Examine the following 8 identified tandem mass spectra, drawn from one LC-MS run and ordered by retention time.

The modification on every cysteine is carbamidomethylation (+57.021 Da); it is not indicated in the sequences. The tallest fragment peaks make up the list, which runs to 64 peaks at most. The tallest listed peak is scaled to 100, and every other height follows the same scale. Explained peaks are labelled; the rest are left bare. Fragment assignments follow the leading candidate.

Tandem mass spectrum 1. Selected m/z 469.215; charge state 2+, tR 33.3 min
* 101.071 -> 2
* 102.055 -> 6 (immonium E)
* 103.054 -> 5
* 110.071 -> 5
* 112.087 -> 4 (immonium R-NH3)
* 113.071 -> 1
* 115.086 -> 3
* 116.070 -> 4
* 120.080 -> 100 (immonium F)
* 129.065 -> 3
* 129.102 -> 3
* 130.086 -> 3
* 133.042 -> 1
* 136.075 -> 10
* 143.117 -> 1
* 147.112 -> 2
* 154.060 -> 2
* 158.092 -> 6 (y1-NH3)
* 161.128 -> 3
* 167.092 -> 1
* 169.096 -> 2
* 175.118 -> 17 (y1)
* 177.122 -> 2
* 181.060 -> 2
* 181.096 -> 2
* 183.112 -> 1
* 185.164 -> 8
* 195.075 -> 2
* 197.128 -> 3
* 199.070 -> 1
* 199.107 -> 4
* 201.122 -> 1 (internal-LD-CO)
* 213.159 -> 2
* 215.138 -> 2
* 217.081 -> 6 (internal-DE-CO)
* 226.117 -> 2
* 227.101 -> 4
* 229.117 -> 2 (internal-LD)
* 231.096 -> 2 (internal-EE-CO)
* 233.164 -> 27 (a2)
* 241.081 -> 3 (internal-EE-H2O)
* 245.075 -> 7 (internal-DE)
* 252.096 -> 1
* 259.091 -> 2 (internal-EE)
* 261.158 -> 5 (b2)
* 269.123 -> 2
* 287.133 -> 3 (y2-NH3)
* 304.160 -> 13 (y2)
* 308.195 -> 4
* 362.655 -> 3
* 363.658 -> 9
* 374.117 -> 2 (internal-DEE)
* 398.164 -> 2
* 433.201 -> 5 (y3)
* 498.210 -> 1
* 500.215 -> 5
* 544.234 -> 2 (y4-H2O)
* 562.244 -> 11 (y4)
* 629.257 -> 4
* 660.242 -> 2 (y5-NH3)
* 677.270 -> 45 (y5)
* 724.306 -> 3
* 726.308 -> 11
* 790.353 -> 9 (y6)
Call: FLDEEER
Assignment confidence: 0.99

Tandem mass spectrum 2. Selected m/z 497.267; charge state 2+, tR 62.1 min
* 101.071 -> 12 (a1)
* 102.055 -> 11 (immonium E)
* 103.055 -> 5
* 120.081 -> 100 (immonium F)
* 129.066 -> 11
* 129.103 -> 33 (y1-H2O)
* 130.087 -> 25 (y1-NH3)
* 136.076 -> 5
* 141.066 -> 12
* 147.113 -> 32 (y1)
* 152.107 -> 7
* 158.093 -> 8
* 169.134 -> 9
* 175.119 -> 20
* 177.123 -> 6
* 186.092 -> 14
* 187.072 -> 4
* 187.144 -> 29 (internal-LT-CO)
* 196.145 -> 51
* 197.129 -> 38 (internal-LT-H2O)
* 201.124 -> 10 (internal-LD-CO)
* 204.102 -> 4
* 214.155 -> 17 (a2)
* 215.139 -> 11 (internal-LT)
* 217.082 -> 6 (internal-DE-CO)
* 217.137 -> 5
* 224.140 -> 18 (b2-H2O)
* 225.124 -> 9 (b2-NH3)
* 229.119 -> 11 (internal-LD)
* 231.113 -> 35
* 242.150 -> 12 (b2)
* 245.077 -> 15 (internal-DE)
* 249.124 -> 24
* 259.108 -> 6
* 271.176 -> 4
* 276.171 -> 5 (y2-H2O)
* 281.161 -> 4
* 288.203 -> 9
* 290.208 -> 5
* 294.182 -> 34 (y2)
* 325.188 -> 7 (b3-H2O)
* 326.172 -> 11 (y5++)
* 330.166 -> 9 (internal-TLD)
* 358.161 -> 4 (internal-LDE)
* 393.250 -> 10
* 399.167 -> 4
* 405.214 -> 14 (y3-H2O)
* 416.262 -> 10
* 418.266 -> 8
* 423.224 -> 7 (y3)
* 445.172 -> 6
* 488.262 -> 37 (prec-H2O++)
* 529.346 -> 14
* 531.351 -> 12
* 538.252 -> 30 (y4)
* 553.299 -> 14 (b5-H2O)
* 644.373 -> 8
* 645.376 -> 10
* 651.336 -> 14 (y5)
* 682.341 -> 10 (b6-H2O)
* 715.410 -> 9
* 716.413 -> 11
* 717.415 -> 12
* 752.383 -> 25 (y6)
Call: QLTLDEFK
Assignment confidence: 0.98

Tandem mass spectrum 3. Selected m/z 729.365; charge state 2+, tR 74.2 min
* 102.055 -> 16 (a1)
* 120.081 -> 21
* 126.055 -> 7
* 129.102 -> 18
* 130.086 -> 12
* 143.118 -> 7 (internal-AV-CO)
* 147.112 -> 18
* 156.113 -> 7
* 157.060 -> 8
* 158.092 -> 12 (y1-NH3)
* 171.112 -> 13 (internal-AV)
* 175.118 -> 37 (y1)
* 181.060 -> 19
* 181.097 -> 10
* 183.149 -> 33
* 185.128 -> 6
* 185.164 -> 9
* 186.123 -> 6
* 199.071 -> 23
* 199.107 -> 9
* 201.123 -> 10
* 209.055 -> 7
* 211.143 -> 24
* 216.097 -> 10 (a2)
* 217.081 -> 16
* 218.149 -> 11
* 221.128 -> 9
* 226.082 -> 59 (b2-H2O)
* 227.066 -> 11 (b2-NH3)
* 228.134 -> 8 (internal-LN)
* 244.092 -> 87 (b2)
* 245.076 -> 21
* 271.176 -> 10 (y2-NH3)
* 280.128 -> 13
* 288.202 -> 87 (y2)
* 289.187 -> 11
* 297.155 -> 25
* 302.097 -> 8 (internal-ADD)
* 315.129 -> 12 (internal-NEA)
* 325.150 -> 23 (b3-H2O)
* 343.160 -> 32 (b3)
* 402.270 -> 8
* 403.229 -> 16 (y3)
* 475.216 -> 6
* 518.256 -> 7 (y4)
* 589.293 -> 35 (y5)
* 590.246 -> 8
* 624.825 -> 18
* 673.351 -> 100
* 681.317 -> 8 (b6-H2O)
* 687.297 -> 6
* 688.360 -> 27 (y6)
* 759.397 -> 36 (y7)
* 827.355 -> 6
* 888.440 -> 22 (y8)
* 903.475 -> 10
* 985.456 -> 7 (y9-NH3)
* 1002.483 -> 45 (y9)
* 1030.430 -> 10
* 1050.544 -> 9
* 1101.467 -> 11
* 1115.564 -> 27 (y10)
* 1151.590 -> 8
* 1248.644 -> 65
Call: ENVLNEAVADDLR
Assignment confidence: 0.99
Looks chimeric with: LPPTFEDASVIAAK (2+), giving 147.112: y1, 211.143: b2, 218.149: y2, 289.187: y3, 402.270: y4, 903.475: y9, 1050.544: y10, 1151.590: y11, 1248.644: y12

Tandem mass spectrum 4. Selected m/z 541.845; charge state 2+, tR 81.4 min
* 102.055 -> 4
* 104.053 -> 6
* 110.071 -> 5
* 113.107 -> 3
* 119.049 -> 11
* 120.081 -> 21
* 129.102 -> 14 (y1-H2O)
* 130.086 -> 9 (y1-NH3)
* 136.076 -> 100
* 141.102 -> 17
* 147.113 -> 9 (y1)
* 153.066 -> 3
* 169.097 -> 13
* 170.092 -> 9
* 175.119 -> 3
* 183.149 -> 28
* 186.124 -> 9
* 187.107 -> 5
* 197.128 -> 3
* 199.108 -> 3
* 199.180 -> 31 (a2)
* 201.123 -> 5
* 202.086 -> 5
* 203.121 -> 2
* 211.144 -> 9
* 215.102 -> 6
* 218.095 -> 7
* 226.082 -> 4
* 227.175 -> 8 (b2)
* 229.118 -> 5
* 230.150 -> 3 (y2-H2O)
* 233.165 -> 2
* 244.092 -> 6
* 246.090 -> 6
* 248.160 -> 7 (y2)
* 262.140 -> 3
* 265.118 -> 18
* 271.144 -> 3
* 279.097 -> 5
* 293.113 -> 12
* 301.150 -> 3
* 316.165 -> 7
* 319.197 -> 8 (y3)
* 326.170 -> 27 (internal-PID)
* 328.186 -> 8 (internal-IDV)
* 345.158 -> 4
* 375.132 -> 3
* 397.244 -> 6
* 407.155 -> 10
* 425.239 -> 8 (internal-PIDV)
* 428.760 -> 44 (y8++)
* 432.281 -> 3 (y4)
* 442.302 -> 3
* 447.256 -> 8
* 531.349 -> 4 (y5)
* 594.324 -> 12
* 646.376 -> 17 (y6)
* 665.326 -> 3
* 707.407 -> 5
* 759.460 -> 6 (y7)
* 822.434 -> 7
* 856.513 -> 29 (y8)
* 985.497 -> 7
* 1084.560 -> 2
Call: IIPIDVLATK
Assignment confidence: 0.99

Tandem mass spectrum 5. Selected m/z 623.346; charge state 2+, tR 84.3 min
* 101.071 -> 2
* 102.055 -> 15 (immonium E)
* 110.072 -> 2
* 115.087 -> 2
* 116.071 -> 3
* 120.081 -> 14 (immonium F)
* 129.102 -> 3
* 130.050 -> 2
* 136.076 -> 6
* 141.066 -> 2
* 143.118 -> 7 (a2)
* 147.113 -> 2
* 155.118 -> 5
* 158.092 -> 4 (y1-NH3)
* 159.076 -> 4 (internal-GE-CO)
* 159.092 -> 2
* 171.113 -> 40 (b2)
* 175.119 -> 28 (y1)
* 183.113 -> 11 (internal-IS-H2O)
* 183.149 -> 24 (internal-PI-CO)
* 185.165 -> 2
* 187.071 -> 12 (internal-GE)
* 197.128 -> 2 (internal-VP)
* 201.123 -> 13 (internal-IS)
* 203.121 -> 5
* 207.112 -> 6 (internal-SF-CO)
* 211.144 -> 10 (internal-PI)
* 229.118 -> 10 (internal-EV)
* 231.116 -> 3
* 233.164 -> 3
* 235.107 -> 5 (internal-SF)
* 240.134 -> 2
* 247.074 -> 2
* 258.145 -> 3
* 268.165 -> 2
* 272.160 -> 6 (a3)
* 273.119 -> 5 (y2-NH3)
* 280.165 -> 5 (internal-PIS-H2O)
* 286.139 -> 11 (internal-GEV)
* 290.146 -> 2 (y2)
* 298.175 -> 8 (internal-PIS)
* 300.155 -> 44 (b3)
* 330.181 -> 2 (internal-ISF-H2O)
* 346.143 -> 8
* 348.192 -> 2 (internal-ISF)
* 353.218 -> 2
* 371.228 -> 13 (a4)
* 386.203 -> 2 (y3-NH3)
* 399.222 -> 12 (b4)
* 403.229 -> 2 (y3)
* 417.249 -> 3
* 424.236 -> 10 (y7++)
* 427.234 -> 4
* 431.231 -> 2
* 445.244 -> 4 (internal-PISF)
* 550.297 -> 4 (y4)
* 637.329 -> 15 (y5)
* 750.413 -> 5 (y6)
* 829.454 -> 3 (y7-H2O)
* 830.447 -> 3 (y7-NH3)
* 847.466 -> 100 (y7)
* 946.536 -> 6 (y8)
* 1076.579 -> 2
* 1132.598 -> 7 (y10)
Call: IGEVPISFIDR
Assignment confidence: 0.99

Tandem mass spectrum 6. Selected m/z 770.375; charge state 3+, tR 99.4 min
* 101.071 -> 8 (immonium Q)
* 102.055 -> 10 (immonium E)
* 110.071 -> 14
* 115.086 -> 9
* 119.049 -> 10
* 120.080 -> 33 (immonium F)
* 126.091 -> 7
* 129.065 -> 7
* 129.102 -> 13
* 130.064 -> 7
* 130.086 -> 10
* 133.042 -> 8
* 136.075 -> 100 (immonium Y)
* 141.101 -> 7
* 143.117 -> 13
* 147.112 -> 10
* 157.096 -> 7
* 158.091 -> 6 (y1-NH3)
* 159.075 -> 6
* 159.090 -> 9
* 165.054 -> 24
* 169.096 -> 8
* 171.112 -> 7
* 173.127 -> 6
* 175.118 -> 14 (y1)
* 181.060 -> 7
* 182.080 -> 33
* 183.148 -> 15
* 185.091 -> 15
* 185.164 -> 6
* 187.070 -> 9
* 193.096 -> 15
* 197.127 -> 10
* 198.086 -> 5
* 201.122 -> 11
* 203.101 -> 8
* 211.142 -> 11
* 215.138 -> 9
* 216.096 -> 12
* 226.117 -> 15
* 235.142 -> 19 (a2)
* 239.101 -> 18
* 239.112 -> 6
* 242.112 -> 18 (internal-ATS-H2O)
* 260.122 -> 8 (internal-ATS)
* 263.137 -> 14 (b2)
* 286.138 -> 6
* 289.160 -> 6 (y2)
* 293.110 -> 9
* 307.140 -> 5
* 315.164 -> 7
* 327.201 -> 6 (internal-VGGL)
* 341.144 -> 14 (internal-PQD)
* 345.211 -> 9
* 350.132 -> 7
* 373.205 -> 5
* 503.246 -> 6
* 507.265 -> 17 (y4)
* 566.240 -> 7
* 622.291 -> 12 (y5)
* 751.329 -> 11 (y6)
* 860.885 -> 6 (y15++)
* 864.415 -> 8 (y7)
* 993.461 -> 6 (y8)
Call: VYVGGLPQDATSQELEDAFNR
Assignment confidence: 0.90

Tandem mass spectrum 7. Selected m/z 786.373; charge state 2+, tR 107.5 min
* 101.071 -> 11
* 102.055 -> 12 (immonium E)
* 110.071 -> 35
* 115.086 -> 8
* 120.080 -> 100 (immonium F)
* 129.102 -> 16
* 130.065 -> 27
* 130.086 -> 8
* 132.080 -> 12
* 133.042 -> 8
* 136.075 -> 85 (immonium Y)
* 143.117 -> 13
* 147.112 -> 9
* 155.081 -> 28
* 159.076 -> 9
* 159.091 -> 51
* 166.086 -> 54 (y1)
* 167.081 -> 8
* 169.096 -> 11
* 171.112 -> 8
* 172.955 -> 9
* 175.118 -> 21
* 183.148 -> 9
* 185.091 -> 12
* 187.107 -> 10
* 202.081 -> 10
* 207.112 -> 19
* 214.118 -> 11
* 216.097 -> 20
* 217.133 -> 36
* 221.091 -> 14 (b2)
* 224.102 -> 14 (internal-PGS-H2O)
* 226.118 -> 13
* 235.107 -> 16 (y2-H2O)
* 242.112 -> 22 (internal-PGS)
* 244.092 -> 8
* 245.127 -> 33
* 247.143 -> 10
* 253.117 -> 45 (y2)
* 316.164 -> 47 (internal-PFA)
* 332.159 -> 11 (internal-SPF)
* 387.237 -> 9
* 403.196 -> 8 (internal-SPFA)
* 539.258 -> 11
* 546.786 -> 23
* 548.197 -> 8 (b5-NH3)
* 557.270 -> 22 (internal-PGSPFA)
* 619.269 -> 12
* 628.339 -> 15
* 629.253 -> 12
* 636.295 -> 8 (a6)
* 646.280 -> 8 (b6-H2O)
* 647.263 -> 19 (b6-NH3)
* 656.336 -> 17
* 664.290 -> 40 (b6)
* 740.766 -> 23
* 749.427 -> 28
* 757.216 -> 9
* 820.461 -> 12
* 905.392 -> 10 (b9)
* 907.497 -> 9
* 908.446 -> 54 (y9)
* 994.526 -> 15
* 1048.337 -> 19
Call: YGETNVPGSPFAVSF
Assignment confidence: 0.90

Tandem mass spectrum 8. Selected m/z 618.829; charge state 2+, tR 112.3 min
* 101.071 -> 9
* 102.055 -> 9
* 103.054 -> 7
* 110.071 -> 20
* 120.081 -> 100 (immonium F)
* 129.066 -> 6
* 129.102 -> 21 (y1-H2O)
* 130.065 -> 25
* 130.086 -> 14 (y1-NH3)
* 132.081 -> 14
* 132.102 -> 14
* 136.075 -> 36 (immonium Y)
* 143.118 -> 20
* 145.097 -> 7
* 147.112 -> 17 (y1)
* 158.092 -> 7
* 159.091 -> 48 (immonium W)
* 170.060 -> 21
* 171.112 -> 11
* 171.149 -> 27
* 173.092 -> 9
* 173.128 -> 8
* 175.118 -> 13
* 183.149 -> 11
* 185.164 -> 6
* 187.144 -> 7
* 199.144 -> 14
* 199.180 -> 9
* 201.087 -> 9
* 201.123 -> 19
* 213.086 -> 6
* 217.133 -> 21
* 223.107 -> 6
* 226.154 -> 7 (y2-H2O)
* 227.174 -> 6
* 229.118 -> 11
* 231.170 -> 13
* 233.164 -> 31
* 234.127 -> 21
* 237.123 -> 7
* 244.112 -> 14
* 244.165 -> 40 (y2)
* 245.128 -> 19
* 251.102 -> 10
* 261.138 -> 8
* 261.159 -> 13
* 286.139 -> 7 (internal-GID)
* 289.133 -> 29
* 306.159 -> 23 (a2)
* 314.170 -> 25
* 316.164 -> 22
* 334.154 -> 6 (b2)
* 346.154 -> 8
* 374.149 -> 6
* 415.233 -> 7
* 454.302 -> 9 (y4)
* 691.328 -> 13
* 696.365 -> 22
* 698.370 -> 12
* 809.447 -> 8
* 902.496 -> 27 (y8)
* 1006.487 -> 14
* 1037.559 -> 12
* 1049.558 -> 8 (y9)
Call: WFGIDYPLPK via the M+1 peak
Assignment confidence: 0.85

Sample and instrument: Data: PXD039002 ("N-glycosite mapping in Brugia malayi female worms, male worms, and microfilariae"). The analysed material came from Brugia malayi. Experimental condition: material: microfilariae; time: microfilariae; treatment: PNGase F deglycosylation in 18O water; extract: total tryptic peptides (no enrichment). Proteins were subjected to digestion with trypsin. Instrument = Q Exactive; fragmentation = HCD.